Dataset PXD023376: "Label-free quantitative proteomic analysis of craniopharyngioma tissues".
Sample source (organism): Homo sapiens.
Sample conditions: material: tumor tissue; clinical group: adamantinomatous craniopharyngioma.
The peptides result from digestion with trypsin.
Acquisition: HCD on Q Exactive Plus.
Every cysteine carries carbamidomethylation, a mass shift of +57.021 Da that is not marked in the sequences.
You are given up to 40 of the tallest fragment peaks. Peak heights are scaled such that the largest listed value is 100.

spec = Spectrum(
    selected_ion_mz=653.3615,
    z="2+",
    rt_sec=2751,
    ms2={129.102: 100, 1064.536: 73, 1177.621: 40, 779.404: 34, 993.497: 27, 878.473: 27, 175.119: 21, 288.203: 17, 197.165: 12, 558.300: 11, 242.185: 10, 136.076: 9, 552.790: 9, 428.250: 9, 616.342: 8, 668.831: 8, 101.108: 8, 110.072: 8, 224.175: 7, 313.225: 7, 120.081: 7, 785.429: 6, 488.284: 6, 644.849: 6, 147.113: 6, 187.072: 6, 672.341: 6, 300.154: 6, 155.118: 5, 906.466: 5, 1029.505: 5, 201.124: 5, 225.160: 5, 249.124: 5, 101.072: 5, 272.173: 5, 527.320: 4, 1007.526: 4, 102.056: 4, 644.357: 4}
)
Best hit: KLADVYQAELR
Confidence in the match: confident
Could also be: none
Elemental formula: C58H96N16O18
Calculated monoisotopic mass: 1304.7089 Da
Error: -0.3 ppm
Explained intensity: 62%
Taxon: Homo sapiens
Specificity: one end was not made by the enzyme
Order not fixed by the main ion series: A8-E9
Marked peaks: 1064.536 -> y_9, 1177.621 -> y_10, 779.404 -> y_6, 993.497 -> y_8, 878.473 -> y_7, 175.119 -> y_1, 288.203 -> y_2, 242.185 -> b_2, 136.076 -> imm Y, 428.250 -> b_4, 616.342 -> y_5, 101.108 -> a_1, 224.175 -> b_2-H2O, 313.225 -> b_3, 488.284 -> y_4, 644.849 -> precursor-NH3 2+, 187.072 -> int. AD, 300.154 -> int. LAD, 225.160 -> b_2-NH3, 101.072 -> imm Q, 527.320 -> b_5, 102.056 -> imm E, 644.357 -> precursor-H2O 2+